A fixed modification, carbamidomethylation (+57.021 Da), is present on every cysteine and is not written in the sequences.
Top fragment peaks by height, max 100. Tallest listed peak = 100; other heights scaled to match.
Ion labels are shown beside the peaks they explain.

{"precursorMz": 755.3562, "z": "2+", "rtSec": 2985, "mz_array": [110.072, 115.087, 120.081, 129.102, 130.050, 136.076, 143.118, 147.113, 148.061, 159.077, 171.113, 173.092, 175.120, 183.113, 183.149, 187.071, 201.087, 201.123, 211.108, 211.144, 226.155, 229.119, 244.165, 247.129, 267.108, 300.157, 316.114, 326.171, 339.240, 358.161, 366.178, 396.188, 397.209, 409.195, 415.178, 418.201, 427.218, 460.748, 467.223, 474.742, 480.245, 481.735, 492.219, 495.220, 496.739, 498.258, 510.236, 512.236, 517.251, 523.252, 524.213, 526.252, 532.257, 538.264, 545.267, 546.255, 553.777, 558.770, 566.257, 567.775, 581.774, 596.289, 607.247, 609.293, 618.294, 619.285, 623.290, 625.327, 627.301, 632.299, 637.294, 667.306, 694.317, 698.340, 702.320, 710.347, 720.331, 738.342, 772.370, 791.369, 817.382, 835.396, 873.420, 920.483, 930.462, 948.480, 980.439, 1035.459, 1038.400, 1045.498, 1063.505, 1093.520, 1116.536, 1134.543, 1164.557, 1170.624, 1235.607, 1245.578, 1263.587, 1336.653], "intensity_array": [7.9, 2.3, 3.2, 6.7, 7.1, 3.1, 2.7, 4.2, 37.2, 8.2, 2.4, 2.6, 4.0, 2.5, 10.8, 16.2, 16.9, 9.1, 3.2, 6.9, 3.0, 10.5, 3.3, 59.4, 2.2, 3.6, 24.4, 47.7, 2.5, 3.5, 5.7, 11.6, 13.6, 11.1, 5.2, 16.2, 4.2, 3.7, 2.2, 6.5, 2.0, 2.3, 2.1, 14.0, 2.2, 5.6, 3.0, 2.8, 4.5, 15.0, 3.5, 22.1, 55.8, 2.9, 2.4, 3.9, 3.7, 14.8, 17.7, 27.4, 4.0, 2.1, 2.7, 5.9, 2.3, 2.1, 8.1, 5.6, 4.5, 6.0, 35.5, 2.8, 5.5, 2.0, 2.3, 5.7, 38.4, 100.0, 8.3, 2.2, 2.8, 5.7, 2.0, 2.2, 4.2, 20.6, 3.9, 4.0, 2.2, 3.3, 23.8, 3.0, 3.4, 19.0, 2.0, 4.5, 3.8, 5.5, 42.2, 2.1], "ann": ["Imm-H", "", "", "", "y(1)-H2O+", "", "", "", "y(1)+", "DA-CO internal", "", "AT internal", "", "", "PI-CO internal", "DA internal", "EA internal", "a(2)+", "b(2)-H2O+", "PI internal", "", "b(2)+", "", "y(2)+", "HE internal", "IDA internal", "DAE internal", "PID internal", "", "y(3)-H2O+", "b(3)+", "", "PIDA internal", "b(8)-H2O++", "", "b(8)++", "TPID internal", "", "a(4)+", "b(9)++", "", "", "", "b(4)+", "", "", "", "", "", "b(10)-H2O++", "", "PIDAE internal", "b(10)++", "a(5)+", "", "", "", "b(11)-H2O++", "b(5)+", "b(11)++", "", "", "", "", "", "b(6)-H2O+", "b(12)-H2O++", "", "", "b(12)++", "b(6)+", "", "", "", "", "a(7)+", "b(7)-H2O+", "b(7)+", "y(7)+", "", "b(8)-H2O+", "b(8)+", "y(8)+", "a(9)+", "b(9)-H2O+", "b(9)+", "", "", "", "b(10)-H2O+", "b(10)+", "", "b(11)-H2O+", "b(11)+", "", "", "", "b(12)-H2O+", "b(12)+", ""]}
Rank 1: LDHEAATPIDAEVE, 0.99
Monoisotopic mass: 1508.6995 Da
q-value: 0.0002
Measured neutral mass: 1508.698 Da
Order not shown by the fragments: L1-D2

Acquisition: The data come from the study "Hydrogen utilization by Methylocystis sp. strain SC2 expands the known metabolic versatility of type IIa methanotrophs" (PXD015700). The specimen is from Methylocystis hydrogenophila. Conditions of this sample: strain: SC2; material: cells. The proteins were cleaved with trypsin. Spectra were acquired on Q Exactive.